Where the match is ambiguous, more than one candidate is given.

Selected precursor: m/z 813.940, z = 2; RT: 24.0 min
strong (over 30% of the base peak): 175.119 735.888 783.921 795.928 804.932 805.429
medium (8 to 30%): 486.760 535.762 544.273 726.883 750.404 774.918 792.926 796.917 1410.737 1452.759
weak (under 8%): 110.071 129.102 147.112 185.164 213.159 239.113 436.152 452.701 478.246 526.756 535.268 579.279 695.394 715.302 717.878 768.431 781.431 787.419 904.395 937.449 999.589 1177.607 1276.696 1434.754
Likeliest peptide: IVLVDDREC(cam)PVRR - fairly confident
Modified residues: carbamidomethylation on C9
Molecular formula: C68H119N23O21S
Explained intensity: 57%
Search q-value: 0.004
Protein's organism: Homo sapiens
Annotation: 175.119 [y1], 185.164 [a2], 213.159 [b2], 478.246 [y7-NH3²⁺], 486.760 [y7²⁺], 535.268 [y8-H2O²⁺], 535.762 [y8-NH3²⁺], 544.273 [y8²⁺], 717.878 [b12-H2O²⁺], 726.883 [b12²⁺], 804.932 [precursor-H2O²⁺], 805.429 [precursor-NH3²⁺], 1434.754 [b12-H2O], 1452.759 [b12]

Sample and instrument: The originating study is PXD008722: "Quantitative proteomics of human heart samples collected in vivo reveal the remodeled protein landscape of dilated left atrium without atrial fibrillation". Source organism: Homo sapiens. Sample details: material: right atrium biopsy; clinical group: mitral valve regurgitation; fraction: 11. The digesting enzyme was trypsin. The fragmentation method was HCD, and the measurements were made on Q Exactive.